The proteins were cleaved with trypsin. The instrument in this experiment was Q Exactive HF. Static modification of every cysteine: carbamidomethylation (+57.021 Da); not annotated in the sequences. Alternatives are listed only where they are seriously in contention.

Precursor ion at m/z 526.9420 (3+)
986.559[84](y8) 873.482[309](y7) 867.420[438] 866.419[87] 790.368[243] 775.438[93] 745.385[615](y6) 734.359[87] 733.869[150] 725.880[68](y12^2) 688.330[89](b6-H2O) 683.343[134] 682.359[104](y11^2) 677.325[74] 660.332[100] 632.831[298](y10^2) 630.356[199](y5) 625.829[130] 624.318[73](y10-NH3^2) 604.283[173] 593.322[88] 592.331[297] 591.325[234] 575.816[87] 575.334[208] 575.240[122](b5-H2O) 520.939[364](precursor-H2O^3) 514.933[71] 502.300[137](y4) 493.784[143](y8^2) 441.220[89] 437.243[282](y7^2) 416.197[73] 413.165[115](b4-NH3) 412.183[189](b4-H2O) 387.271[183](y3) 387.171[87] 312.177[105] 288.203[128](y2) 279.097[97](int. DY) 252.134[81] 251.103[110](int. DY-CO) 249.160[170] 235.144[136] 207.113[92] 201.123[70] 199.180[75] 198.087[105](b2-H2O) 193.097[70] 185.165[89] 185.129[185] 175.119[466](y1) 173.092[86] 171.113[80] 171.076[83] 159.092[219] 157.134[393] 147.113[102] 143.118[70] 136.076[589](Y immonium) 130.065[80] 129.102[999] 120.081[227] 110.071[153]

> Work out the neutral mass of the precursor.
From (m/z − 1.00728) × 3 we get 1577.804 Da.

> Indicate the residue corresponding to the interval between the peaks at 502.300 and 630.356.
The spacing of 128.056 matches glutamine (Q), whose residue mass is 128.059.

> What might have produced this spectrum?
QSVDYLKDQDVIR
Confidence: 0.99
Other possibilities: nothing close

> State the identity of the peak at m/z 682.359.
Identity of m/z 682.359: y11^2 - the last 11 residues (VDYLKDQDVIR), charge 2+.

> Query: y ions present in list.
y1, y2, y3, y4, y5, y6, y7, y8, y10, y11 and y12.